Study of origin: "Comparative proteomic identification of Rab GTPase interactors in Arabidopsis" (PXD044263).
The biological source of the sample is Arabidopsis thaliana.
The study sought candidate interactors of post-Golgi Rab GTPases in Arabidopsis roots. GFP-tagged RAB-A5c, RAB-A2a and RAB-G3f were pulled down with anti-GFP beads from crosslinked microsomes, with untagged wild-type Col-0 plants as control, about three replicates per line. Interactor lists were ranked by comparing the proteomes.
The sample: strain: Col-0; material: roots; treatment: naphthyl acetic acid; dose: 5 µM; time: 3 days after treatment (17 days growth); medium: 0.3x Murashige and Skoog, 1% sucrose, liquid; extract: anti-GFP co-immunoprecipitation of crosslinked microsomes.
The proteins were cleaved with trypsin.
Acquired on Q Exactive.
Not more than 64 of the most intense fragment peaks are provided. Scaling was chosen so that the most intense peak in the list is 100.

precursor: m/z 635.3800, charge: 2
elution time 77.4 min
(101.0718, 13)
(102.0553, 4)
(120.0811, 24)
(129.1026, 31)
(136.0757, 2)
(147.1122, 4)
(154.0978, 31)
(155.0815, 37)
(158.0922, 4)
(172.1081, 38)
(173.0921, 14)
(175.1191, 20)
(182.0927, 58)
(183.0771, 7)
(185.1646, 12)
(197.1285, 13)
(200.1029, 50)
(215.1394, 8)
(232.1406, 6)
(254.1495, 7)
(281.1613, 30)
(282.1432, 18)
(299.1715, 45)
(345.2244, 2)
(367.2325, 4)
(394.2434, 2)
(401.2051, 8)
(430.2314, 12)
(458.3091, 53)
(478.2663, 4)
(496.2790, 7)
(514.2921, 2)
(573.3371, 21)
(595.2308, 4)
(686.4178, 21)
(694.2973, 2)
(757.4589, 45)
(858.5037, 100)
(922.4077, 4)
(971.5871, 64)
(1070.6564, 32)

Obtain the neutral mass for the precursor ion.
Evaluating 2 × (m/z − 1.00728) gives 1268.745 Da.

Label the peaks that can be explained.
858.5037 -> y8, 971.5871 -> y9, 182.0927 -> b2-H2O, 458.3091 -> y4, 200.1029 -> b2, 299.1715 -> b3, 757.4589 -> y7, 172.1081 -> a2, 155.0815 -> TA-H2O internal, 1070.6564 -> y10, 281.1613 -> b3-H2O, 573.3371 -> y5, 686.4178 -> y6, 175.1191 -> y1, 282.1432 -> b3-NH3, 173.0921 -> TA internal, 101.0718 -> a1, 197.1285 -> IT-H2O internal, 215.1394 -> IT internal, 401.2051 -> TAID internal, 183.0771 -> b2-NH3, 496.2790 -> b5-NH3, 232.1406 -> y2, 158.0922 -> y1-NH3, 345.2244 -> y3, 394.2434 -> b4-H2O

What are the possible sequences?
QAVITAIDLLGR
Confidence in the match: confident

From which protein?
Protein SHOOT GRAVITROPISM 6 (SGR6, F4IP13), residues 804 to 815; the same sequence is also encoded elsewhere (other genes: 2).

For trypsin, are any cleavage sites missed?
No site was missed.

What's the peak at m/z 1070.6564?
m/z 1070.6564 is identified as y10, representing the last 10 residues (VITAIDLLGR), charge 1+.

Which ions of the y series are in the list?
y1, y2, y3, y4, y5, y6, y7, y8, y9 and y10.